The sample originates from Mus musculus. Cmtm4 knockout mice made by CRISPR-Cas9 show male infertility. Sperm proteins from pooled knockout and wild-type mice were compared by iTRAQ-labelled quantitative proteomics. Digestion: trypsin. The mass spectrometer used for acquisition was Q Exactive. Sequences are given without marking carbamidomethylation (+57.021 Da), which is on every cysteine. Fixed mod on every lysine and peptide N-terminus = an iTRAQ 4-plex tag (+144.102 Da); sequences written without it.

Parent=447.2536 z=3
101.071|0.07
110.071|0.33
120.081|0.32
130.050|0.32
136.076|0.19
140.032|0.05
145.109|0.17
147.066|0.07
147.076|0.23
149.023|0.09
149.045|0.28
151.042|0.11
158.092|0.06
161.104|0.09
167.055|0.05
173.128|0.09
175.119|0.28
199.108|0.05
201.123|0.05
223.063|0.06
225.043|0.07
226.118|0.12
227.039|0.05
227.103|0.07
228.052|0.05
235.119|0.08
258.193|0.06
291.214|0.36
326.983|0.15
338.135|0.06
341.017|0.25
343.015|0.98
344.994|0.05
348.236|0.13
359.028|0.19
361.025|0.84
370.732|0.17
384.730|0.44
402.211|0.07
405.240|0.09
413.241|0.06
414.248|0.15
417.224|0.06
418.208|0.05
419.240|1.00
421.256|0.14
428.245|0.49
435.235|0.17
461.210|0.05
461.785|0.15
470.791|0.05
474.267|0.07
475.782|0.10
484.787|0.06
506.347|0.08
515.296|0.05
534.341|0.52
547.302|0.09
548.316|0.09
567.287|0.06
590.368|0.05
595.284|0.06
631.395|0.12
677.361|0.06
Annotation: 147.076 is y1; 258.193 is b1; 421.256 is b2; 534.341 is b3; 631.395 is b4; 384.730 is b5^2; 428.245 is b6^2; 484.787 is b7^2; 130.050 is y1-NH3; 419.240 is b6-H2O^2; 475.782 is b7-H2O^2; 506.347 is a3; 435.235 is int. LPHS; 101.071 is imm. Q; 110.071 is imm. H; 136.076 is imm. Y; 145.109 is intact tag
What it could be:
  IYLPHSLPQQ [firm]
Modifications: only the fixed ones | Molecular formula: C60[13C]3H98N15[15N]O16 | Error: -2.1 ppm | Matched intensity: 41% | Cleavages seen: 8 of 9 | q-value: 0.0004 | Residues the ladder does not order: P8-Q9